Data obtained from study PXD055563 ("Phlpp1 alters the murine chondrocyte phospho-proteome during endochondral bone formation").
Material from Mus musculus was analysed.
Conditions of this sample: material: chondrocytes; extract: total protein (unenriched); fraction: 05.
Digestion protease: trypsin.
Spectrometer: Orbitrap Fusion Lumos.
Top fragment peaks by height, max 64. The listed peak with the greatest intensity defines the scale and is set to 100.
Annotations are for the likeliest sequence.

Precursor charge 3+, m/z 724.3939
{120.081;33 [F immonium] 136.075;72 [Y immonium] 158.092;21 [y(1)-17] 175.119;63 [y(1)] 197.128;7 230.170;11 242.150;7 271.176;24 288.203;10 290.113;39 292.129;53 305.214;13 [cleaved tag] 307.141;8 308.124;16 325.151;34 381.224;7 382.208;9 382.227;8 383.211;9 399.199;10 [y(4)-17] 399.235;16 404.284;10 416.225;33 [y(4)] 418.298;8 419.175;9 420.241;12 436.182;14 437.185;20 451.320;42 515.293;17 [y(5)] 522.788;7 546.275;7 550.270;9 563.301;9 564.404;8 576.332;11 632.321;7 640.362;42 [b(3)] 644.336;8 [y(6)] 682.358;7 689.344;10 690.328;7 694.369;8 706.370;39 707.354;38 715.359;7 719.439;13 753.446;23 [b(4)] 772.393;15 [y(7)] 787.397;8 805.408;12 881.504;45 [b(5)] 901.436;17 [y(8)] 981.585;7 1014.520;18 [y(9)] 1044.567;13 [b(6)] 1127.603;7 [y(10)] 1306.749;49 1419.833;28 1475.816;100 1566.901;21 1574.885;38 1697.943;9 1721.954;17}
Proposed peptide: [TMTpro]-TSFIQYLLEQEVPGSR
Certainty: 99%
Close rivals: -
PTMs: a TMTpro tag on the N-terminus
Chemical formula: C92[13C]7H156N22[15N]2O30
Theoretical neutral mass: 2170.1595 Da
Precursor mass error: +0.2 ppm
Matched intensity: 35%
Cleavages seen: 11 of 15
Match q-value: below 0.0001
Measured neutral mass: 2170.160 Da
Order not fixed by the main ion series: T1-F3, P13-S15